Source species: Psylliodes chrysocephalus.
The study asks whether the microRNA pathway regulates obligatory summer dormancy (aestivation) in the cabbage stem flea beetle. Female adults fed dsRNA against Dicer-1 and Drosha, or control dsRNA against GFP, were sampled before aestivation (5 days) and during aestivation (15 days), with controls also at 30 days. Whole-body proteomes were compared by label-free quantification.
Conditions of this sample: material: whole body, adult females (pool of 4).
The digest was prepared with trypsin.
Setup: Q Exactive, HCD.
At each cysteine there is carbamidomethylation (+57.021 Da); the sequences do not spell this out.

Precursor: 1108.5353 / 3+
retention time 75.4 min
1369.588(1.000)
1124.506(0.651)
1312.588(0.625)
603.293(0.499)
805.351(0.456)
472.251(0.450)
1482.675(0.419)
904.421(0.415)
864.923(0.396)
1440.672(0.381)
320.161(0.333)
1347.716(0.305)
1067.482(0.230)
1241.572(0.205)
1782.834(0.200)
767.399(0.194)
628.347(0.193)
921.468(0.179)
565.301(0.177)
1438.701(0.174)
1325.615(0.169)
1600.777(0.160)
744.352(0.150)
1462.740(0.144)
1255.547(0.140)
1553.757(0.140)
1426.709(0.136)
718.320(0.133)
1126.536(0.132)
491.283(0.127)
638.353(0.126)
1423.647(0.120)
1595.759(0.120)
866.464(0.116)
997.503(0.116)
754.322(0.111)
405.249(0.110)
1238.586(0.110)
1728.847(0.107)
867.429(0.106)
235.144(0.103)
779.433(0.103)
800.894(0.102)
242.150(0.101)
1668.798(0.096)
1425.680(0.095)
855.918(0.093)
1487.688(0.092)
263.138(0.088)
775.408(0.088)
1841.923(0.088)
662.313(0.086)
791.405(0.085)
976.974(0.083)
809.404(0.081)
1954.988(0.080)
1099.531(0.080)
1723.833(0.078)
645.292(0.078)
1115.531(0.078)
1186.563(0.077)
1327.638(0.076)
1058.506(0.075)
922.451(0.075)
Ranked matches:
  LAASEAATFLSHQCIQILGGMGYVSDMPAER, very strong
Molecular formula: C143H227N39O46S3
Share of listed intensity explained: 54%
Cleavages seen: 13 of 30
Measured neutral mass: 3322.584 Da
Order taken from the database: L1-C14, P28-R31
Annotation:
* 472.251 = y4
* 603.293 = y5 +M
* 718.320 = y6 +D
* 805.351 = y7 +S
* 904.421 = y8 +V
* 1067.482 = y9 +Y
* 1124.506 = y10 +G
* 1255.547 = y11 +M
* 1369.588 = y13 +GG
* 1482.675 = y14 +L
* 1595.759 = y15 +I
* 1487.688 = b14
* 744.352 = b14^2
* 1600.777 = b15 +I
* 800.894 = b15^2
* 1728.847 = b16 +Q
* 864.923 = b16^2
* 1841.923 = b17 +I
* 921.468 = b17^2
* 855.918 = b16-18^2
* 235.144 = internal YV-28
* 242.150 = internal IQ
* 263.138 = internal YV
* 320.161 = internal ATF